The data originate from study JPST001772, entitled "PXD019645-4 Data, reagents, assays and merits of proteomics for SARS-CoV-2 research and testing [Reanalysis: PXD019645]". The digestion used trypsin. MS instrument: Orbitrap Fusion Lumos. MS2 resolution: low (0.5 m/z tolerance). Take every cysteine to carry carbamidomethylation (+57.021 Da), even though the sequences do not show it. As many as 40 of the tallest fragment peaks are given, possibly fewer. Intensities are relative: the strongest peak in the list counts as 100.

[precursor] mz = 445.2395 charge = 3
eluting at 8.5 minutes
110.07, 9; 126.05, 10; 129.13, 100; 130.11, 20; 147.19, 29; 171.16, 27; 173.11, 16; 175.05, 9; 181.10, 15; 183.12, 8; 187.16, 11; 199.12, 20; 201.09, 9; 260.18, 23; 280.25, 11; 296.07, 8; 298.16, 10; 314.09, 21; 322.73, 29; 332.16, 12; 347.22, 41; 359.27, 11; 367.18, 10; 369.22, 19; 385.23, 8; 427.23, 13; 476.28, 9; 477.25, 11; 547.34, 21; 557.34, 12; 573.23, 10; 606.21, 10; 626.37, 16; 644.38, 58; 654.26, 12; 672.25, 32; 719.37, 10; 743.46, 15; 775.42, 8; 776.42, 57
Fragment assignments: 129.13: y1-H2O+, 147.19: y1+, 199.12: b2-H2O+, 260.18: y2+, 296.07: b5++, 314.09: b3-H2O+, 322.73: y6++, 332.16: b3+, 347.22: y3+, 385.23: b7-H2O++, 547.34: y5+, 573.23: b5-H2O+, 626.37: y6-H2O+, 644.38: y6+, 672.25: b6-H2O+, 743.46: y7+
Top hit: ESDMKVPTVSLK
Assignment confidence: confident
Molecular formula: C57H100N14O20S; Mass error: +0.6 ppm; Share of listed intensity explained: 57%; Bonds covered: 7 of 11; Precursor neutral mass: 1332.697 Da; Order not fixed by the main ion series: E1-D3, M4-K5, T8-V9